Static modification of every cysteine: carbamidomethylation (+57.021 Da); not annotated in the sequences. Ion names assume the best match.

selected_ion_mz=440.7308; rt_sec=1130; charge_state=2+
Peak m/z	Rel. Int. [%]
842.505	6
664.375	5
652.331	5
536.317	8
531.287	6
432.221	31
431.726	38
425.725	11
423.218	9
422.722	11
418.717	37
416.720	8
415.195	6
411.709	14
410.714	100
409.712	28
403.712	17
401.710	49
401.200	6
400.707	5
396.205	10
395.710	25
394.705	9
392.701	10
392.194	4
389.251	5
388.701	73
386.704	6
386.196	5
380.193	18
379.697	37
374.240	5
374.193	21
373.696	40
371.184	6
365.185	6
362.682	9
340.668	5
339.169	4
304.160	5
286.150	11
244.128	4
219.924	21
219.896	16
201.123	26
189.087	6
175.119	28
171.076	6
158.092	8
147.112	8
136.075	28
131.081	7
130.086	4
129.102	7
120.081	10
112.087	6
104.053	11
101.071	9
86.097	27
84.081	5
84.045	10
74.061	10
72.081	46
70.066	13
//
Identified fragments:
| m/z | ion |
|---|---|
| 175.119 | y1 |
| 389.251 | y3 |
| 536.317 | y4 |
| 664.375 | y5 |
| 158.092 | y1-NH3 |
| 74.061 | a1 |
| 189.087 | a2 |
| 431.726 | prec-H2O²⁺ |
| 432.221 | prec-NH3²⁺ |
| 84.045 | Imm-Q-NH3 |
| 86.097 | Imm-L/I |
| 101.071 | Imm-Q |
| 112.087 | Imm-R-NH3 |
| 120.081 | Imm-F |
Match: TDQFTIR, probability 70%; else something else, probability 30%
Measured neutral mass: 879.447 Da

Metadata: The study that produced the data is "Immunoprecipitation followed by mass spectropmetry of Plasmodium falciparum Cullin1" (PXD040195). The sample was taken from Plasmodium falciparum 3D7. Sample details: material: parasite lysate (asexual erythrocytic stages); genotype: GFP-expressing control; treatment: GFP-Trap immunoprecipitation; time: asynchronous culture; medium: RPMI 1640-albumax with human erythrocytes; extract: GFP-Trap eluate, in-gel tryptic digest. Protease: trypsin. Peptides were fragmented with HCD and the spectra were recorded on Q Exactive HF.